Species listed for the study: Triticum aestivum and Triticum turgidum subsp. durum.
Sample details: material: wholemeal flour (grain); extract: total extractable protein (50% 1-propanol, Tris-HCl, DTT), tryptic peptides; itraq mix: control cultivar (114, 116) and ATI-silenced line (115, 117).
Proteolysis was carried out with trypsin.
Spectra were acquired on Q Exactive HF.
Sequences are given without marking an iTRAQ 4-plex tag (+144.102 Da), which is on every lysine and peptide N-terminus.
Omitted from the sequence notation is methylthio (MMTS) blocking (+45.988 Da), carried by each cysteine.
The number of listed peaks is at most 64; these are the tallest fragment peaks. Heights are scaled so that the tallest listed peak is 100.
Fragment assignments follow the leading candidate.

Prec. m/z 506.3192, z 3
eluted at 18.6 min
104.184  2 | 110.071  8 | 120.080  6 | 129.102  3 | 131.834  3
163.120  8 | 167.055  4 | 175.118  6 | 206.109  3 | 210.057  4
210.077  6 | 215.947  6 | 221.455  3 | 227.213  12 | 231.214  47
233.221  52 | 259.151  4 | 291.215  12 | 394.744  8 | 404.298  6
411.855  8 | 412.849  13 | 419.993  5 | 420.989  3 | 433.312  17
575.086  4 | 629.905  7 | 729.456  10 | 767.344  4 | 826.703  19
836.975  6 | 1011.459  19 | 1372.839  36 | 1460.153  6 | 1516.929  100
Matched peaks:
m/z 291.215: y1 +K
m/z 404.298: y2 +L
m/z 729.456: y5 +PEV
m/z 629.905: y9^2+
m/z 259.151: b1 +N
m/z 394.744: b5^2+
m/z 1516.929: parent
Leading candidate: NTGVKPEVLK - good, 90%
Mods: only the fixed ones; Molecular formula: C60[13C]9H121N16[15N]3O18; Calculated mass: 1515.9350 Da; Measured neutral mass: 1515.936 Da